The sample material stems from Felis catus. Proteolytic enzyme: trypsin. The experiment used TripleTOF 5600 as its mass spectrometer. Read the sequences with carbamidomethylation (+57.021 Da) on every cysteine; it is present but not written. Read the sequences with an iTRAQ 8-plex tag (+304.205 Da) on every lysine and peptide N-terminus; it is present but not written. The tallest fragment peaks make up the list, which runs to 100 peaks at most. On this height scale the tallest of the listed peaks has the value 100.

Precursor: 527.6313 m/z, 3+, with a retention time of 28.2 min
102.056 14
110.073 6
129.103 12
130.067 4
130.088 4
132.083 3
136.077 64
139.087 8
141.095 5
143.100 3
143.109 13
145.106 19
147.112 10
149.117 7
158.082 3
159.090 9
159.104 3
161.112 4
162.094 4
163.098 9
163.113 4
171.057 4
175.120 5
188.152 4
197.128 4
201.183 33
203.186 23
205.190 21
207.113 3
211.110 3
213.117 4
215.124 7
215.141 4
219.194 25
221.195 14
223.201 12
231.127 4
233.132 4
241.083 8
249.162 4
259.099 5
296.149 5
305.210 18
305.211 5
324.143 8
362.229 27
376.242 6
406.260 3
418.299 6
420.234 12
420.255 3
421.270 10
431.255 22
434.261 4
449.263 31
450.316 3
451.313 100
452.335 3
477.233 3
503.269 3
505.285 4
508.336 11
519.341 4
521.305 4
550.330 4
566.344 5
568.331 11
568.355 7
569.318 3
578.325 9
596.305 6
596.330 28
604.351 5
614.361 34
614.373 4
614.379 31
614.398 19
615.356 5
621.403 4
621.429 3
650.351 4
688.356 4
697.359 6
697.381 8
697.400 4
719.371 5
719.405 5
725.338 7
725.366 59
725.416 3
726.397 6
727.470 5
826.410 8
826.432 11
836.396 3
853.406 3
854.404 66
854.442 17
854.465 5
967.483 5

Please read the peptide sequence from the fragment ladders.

The precursor ion (m/z 527.6313, charge 3+) has a neutral mass of 1579.872 Da.

Reading from the C-terminal end, the y series starts at water plus a proton (19.018):
y1 451.313: +432.295 = K(+304.21)
y2 614.379: +163.066 = Y
y3 727.470: +113.091 = L/I
Final y -> MH+: 853.41 = residues left unassigned

Beginning at a proton (1.007), read the b ions from the N-terminus:
b1 362.229: +361.222 = G with the terminal +304.21
b2 449.263: +87.034 = S
b3 596.330: +147.067 = F
b4 725.366: +129.036 = E
b5 854.404: +129.038 = E
b6 967.483: +113.079 = L/I
What remains between the final b ion and the whole peptide (MH+, less water)? 595.39 = residues left unassigned

Answer: the peptide is GSFEEIYK, with calculated mass 1579.871 Da. The mass differences alone cannot distinguish L from I.

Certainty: fairly high, 90%
Labelled peaks: immonium Y (136.077); cleaved tag (305.210); b1 (362.229); y4-NH3 2+ (420.234); a2 (421.270); b2-H2O (431.255); b2 (449.263); y1 (451.313); a3 (568.331); b3-H2O (578.325); b3 (596.330); y2 (614.379); b4 (725.366); y3 (727.470); b5-H2O (836.396); b5 (854.404); b6 (967.483)